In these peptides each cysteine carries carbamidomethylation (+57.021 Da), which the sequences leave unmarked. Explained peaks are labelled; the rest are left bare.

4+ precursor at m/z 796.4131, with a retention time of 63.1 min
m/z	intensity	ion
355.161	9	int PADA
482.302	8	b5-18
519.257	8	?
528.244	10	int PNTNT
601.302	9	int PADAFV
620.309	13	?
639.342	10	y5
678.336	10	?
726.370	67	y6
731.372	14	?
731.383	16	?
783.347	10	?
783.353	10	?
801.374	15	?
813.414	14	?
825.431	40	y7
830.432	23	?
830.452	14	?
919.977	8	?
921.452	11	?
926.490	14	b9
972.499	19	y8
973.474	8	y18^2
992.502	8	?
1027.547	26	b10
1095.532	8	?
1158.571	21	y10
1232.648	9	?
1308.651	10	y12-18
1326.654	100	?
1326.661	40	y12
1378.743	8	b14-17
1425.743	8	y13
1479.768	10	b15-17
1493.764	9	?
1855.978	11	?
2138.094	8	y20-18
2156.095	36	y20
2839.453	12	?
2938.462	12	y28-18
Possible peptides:
* ILVSSPNTNTPITGTFNVPADAFVSLTDYK | 90%
Mods: none | Formula: C144H224N34O47 | Monoisotopic mass: 3181.6183 Da | Explained intensity: 54% | Bond coverage: 10 of 29 | From protein: T9SS C-terminal target domain-containing protein (D1632_17425, A0A3M7L956) | Protein's organism: Chryseobacterium nematophagum | Measured neutral mass: 3181.623 Da | Order not fixed by the main ion series: I1-N9, P11-I12, T13-N17, P19-A20, D21-A22, L26-K30

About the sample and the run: The sample derives from Chryseobacterium nematophagum. Sample details: material: culture supernatant (secreted proteins); genotype: wild type; time: overnight culture; extract: TCA precipitation. The digest was prepared with trypsin. Instrument for these spectra: timsTOF HT.